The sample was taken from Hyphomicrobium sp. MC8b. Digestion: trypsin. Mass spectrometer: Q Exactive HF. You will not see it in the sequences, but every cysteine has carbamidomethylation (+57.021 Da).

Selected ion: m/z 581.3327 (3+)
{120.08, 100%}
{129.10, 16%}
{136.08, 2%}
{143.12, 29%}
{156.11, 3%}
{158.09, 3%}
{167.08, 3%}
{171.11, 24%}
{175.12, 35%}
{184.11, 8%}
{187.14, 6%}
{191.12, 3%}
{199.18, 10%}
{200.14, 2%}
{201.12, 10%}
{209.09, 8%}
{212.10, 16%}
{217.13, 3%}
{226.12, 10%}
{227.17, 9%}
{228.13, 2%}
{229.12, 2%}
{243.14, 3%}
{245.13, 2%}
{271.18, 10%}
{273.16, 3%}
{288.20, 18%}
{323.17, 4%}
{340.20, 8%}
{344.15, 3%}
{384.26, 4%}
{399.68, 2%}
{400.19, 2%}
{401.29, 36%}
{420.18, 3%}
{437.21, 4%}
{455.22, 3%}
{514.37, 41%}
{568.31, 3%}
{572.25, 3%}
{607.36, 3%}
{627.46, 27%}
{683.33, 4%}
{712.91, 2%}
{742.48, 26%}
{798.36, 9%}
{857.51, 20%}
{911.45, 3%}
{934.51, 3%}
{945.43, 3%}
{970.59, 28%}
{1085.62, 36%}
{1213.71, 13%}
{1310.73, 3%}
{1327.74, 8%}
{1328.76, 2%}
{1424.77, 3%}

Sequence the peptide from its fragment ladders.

The precursor ion at m/z 581.3327 carries charge 3+, so its neutral mass is 1740.976 Da.

With water plus a proton (19.018) as the starting point, the y ladder from the C-terminus reads:
y1 175.12: +156.10 = R
y2 288.20: +113.08 = L/I
y3 401.29: +113.09 = L/I
y4 514.37: +113.08 = L/I
y5 627.46: +113.09 = L/I
y6 742.48: +115.02 = D
y7 857.51: +115.03 = D
y8 970.59: +113.08 = L/I
y9 1085.62: +115.03 = D
y10 1213.71: +128.09 = K
y11 1327.74: +114.03 = N
Intact peptide (MH+) less the final y ion: 414.24 = a gap that this step does not resolve

From these steps alone: {414.24}NKDLDDLLLLR. Read L as L or I.

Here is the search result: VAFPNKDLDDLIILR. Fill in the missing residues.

414.24: VAFP, 414.227 by calculation
Its calculated mass is 1740.977 Da, and the precursor gives 1740.976.

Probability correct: 0.99
Annotation: 120.08 [immonium F], 143.12 [a2], 158.09 [y1-NH3], 171.11 [b2], 175.12 [y1], 184.11 [internal PN-CO], 199.18 [internal LI-CO], 201.12 [internal DL-CO], 212.10 [internal PN], 217.13 [internal FP-CO], 227.17 [internal LI], 229.12 [internal DL], 243.14 [internal NK], 245.13 [internal FP], 271.18 [y2-NH3], 288.20 [y2], 340.20 [internal PNK], 344.15 [internal DLD], 384.26 [y3-NH3], 401.29 [y3], 455.22 [internal PNKD], 514.37 [y4], 568.31 [internal PNKDL], 607.36 [y10++], 627.46 [y5], 683.33 [internal PNKDLD], 712.91 [y12++], 742.48 [y6], 857.51 [y7], 970.59 [y8], 1085.62 [y9], 1213.71 [y10], 1310.73 [y11-NH3], 1327.74 [y11]